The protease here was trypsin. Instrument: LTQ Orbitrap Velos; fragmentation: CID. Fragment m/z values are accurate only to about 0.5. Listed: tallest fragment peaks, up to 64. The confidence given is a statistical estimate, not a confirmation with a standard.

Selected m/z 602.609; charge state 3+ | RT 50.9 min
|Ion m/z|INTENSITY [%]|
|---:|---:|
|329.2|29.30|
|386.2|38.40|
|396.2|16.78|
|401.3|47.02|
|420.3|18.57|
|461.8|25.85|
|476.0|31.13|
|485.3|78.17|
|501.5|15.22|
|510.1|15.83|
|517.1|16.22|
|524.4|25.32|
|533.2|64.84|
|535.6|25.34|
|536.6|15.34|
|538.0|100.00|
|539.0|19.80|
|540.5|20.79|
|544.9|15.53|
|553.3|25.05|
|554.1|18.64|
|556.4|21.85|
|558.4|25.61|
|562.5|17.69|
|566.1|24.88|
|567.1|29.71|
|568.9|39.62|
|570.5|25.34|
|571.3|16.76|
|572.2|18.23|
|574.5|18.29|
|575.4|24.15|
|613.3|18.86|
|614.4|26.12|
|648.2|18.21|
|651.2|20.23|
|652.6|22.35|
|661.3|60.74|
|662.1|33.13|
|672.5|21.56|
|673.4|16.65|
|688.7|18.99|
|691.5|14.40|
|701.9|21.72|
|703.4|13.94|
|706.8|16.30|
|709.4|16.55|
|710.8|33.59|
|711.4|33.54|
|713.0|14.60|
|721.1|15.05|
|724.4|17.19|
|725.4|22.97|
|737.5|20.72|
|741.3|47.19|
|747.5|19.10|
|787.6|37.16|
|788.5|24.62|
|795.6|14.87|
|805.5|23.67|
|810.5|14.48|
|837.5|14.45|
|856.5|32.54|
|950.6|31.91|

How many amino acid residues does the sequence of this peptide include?
15 residues in total.

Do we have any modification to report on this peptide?
No, none to report.

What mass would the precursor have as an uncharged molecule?
From (m/z − 1.00728) × 3 we get 1804.805 Da.

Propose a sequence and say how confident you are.
1) VTRPFADYDQQVDHD	very strong, 99%

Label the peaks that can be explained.
386.2 is y3, 476.0 is b8 2+, 485.3 is y4, 533.2 is b9 2+, 613.3 is y5, 661.3 is b11 2+, 672.5 is b6, 710.8 is b12 2+, 724.4 is y6-NH3, 725.4 is y12 2+, 741.3 is y6, 787.6 is b7, 788.5 is b7 M+1, 856.5 is y7, 950.6 is b8

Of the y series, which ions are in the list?
y3, y4, y5, y6, y7 and y12.

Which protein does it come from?
5'-nucleotidase SurE (surE, A0A8T5CGC0), residues 189 to 203.

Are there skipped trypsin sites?
Missed sites: 0.